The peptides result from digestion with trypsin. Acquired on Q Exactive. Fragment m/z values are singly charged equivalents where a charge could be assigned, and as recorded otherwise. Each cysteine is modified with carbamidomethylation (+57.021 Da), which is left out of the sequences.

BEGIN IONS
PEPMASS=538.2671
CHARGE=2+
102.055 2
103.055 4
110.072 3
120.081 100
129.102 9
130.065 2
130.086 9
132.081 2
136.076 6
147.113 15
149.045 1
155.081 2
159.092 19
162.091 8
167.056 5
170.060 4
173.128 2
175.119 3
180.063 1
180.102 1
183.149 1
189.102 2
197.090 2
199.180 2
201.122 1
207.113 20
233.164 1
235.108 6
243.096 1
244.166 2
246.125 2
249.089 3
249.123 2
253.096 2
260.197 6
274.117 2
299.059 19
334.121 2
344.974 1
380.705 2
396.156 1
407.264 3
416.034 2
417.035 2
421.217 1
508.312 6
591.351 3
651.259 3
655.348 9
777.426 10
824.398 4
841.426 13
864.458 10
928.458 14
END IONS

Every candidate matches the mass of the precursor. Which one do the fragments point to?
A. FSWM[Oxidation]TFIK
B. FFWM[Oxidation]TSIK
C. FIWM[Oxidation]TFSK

Option A: FSWM[Oxidation]TFIK.

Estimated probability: 99%
Peak assignments: {"120.081": "Imm-F", "129.102": "y1-H2O", "130.086": "y1-NH3", "147.113": "y1", "159.092": "Imm-W", "207.113": "a2", "235.108": "b2", "246.125": "internal SW-CO", "249.089": "internal M[Oxidation]T", "249.123": "internal TF", "260.197": "y2", "274.117": "internal SW", "334.121": "internal WM[Oxidation]", "396.156": "internal M[Oxidation]TF", "407.264": "y3", "421.217": "y6 2+", "508.312": "y4", "591.351": "y5-CH4SO", "651.259": "b5-H2O", "655.348": "y5", "777.426": "y6-CH4SO", "824.398": "y6-NH3", "841.426": "y6", "864.458": "y7-CH4SO", "928.458": "y7"}